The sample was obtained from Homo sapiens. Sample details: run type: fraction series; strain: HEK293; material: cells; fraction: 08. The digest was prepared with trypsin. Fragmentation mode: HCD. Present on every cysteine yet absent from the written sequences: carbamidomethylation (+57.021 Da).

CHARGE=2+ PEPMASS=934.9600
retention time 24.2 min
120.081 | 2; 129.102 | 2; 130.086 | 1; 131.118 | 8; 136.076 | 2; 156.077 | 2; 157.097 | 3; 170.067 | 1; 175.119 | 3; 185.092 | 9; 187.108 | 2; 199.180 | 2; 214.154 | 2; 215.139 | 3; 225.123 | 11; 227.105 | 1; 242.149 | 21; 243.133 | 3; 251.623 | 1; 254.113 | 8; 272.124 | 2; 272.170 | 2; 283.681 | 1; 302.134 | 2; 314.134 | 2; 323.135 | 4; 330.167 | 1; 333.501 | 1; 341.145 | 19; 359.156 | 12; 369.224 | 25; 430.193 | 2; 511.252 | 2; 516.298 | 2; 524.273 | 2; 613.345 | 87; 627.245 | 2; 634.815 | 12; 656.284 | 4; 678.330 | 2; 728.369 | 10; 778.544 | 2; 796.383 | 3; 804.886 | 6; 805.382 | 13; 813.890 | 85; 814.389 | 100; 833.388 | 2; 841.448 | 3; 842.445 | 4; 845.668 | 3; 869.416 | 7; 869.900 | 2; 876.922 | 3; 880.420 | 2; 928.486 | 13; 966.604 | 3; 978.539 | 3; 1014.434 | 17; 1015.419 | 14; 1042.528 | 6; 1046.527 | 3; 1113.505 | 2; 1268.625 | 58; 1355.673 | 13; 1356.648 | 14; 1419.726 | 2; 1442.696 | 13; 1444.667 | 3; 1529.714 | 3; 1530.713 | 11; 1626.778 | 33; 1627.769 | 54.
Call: LQPSSSPENSLDPFPPR with an M+1 precursor
Estimated confidence: 0.90
Mods: none; Theoretical neutral mass: 1866.9112 Da; Bonds covered: 14 of 16; Protein match: Ataxin-2-like protein (ATXN2L, Q8WWM7); Neutral mass: 1867.905 Da (M+1 peak); Order taken from the database: L1-Q2, P7-E8
Peak assignments: imm(F) (120.081) | int PS-CO (157.097) | y1 (175.119) | int PS (185.092) | a2 (214.154) | b2-NH3 (225.123) | b2 (242.149) | int PSS-H2O (254.113) | int PSS (272.124) | y2 (272.170) | int SPE (314.134) | int PEN-H2O (323.135) | int PEN (341.145) | int PSSS (359.156) | y3 (369.224) | int NSLD (430.193) | y4 (516.298) | y5 (613.345) | y11²⁺ (634.815) | int PENSLD (656.284) | y12²⁺ (678.330) | y6 (728.369) | y15-H2O²⁺ (804.886) | y15-NH3²⁺ (805.382) | y15²⁺ (813.890) | y15²⁺ M+1 (814.389) | y7 (841.448) | y7 M+1 (842.445) | y8 (928.486) | y9 (1042.528) | y11 (1268.625) | y13 (1442.696) | y14 (1529.714) | y14 M+1 (1530.713) | y15 (1626.778) | y15 M+1 (1627.769)